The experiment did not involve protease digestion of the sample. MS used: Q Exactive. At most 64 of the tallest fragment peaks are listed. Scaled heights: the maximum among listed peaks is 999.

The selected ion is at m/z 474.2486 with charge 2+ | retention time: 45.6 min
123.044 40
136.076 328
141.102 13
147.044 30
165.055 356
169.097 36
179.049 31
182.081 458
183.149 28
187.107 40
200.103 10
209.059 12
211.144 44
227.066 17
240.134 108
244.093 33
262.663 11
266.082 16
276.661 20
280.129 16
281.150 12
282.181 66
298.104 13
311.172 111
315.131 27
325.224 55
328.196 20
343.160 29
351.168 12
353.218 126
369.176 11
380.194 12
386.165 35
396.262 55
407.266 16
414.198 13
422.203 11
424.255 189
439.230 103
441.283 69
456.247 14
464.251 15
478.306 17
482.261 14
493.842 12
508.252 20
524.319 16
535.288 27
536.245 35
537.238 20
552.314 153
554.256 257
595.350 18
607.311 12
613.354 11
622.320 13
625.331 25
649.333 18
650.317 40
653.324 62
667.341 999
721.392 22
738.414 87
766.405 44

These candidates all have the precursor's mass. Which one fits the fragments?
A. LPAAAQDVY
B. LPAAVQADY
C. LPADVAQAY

A. b and y ions matched in the spectrum: 9 for A, 5 for B and 4 for C.

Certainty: highly likely
Marked peaks: y1 182.081, y2 281.150, b2 211.144, b3 282.181, b4 353.218, b5 424.255, b6 552.314, b7 667.341, b8 766.405, b6-NH3 535.288, b7-H2O 649.333, b7-NH3 650.317, a2 183.149, a4 325.224, a5 396.262, a6 524.319, a8 738.414, int PA-CO 141.102, int PA 169.097, int AQ 200.103, int PAA 240.134, int QD 244.093, int PAAA 311.172, int AQD 315.131, int QDV 343.160, int AAQD 386.165, int AQDV 414.198, int PAAAQ 439.230, int PAAAQD 554.256, immonium Y 136.076